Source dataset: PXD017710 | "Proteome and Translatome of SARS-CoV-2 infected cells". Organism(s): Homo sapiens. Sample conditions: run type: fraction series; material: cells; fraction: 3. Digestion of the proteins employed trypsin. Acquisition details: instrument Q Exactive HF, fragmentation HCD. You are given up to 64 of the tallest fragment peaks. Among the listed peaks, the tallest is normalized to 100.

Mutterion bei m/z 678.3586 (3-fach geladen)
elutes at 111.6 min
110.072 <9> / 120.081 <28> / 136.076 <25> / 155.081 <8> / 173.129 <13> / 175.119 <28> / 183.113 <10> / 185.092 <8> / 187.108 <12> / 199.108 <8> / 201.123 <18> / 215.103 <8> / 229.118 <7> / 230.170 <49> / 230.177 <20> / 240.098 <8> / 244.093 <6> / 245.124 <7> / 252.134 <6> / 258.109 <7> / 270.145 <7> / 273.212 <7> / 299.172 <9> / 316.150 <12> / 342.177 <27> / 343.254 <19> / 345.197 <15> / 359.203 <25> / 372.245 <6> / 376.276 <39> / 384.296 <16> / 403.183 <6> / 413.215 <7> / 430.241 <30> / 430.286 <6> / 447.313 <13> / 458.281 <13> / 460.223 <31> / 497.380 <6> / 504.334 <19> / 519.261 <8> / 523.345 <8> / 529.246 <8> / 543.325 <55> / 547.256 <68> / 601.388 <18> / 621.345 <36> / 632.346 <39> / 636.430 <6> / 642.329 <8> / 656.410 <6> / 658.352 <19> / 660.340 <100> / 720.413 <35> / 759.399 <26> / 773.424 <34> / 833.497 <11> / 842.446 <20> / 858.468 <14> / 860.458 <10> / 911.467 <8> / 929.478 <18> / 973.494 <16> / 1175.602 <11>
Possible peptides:
* (tmt)-DDSIISSLDVTDIAPSR (firm)
Monoisotopic mass: 2032.0527 Da; Mass error: +0.6 ppm; Cleavages seen: 14 of 16; Protein match: DNA repair protein XRCC4 (XRCC4, Q13426); Residues whose order the peaks leave open: S7-L8, P15-S16
Peak assignments: 173.13 int SI-CO; 175.12 y1; 183.11 int SI-H2O; 185.09 int PS; 187.11 int DV-CO; 201.12 int SI; 215.10 int DV; 229.12 int LD; 230.17 intact tag; 245.12 y2-NH3; 316.15 int DSI; 342.18 y3-NH3; 345.20 b1; 359.20 y3; 403.18 int SSLD; 413.22 y4-NH3; 430.24 y4; 460.22 b2; 519.26 a3; 529.25 b3-H2O; 543.33 y5; 547.26 b3; 632.35 a4; 642.33 b4-H2O; 658.35 y6; 660.34 b4; 759.40 y7; 773.42 b5; 842.45 b6-H2O; 858.47 y8; 860.46 b6; 929.48 b7-H2O; 973.49 y9; 1175.60 b9